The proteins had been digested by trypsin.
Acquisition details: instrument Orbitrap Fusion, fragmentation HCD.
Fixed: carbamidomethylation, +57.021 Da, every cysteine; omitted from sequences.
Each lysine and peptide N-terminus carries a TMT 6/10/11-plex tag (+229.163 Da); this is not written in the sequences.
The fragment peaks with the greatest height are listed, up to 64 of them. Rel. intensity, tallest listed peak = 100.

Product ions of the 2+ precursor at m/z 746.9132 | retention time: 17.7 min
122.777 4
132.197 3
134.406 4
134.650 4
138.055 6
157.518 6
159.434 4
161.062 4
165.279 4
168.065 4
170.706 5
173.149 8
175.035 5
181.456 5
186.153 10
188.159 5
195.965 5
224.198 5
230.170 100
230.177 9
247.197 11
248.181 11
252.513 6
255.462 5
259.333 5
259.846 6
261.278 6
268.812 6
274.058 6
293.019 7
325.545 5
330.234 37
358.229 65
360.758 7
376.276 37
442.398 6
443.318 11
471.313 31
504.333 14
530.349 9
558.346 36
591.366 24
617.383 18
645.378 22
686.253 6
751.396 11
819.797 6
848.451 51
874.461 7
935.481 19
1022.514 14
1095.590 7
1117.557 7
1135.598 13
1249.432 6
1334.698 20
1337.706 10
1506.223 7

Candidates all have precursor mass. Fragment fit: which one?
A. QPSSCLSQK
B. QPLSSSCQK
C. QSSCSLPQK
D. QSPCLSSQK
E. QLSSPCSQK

E, namely QLSSPCSQK. Count the b and y ions that match: 6 for A, 6 for B, 5 for C, 6 for D and 13 for E.

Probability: 99%
Assigned peaks:
376.276 → y1
504.333 → y2
591.366 → y3
751.396 → y4
848.451 → y5
935.481 → y6
1022.514 → y7
1135.598 → y8
358.229 → b1
471.313 → b2
558.346 → b3
645.378 → b4
1117.557 → b8
330.234 → a1
443.318 → a2
530.349 → a3
617.383 → a4
230.170 → cleaved tag